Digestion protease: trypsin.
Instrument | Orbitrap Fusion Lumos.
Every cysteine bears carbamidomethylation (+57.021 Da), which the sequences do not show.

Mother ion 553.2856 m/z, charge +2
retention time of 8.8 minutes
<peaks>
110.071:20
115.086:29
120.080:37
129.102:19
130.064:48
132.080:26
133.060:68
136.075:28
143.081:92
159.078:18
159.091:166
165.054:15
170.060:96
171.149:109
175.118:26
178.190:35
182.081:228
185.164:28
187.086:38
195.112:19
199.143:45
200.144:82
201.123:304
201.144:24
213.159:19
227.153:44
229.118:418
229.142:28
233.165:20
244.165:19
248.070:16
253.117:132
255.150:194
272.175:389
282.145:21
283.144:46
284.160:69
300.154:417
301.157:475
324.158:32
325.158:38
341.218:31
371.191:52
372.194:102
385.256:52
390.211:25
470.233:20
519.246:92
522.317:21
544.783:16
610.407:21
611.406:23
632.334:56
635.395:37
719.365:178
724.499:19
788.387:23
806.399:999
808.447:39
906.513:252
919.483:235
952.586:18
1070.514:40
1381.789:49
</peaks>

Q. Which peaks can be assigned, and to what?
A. y1 +R (175.118), y3 +NT (390.211), y4 +E (519.246), y5 +L (632.334), y6 +S (719.365), y7 +S (806.399), y8 +L (919.483), y3-H2O (372.194), y7-H2O (788.387), a2 (272.175), immonium W (159.091)

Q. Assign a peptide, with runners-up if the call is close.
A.
1) WLSSLENTR 0.99